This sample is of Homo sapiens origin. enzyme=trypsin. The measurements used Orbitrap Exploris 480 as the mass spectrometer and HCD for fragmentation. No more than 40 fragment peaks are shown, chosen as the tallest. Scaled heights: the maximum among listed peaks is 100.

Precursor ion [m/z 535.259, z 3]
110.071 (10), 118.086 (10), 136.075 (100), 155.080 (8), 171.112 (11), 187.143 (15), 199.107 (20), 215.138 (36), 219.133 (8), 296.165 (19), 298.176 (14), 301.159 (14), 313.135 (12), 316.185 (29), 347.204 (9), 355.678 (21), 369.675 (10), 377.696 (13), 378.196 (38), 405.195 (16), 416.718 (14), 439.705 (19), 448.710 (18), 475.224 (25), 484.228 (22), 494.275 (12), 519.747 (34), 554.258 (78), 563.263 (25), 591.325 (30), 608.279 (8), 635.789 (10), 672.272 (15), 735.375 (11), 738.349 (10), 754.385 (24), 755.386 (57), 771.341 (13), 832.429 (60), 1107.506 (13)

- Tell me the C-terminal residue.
  That is valine (V).

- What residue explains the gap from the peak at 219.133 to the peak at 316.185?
  The residue matching the gap of 97.052 is proline (P), residue mass 97.053.

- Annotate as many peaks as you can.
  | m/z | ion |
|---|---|
| 110.07 | immonium H |
| 118.09 | y1 |
| 136.08 | immonium Y |
| 171.11 | internal-GI |
| 199.11 | internal-PT |
| 219.13 | y2 |
| 298.18 | y3-18 |
| 313.14 | b5(2+) |
| 316.19 | y3 |
| 369.68 | b6(2+) |
| 405.20 | b7(2+) |
| 439.71 | b8-18(2+) |
| 448.71 | b8(2+) |
| 475.22 | b9-18(2+) |
| 484.23 | b9(2+) |
| 519.75 | b10(2+) |
| 554.26 | b11-18(2+) |
| 563.26 | b11(2+) |
| 635.79 | b12-18(2+) |
| 738.35 | b6 |
| 1107.51 | b11-18 |

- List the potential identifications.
  RNHC[Carbamidomethyl]GIASAASYPTV (99%)
Apparently also in the isolation window: YNEQHVPGSPFTAR (3+, m/z 534.93): y3 347.20, y5 591.33, b5 672.27, y7 735.38, b6 771.34, y8 832.43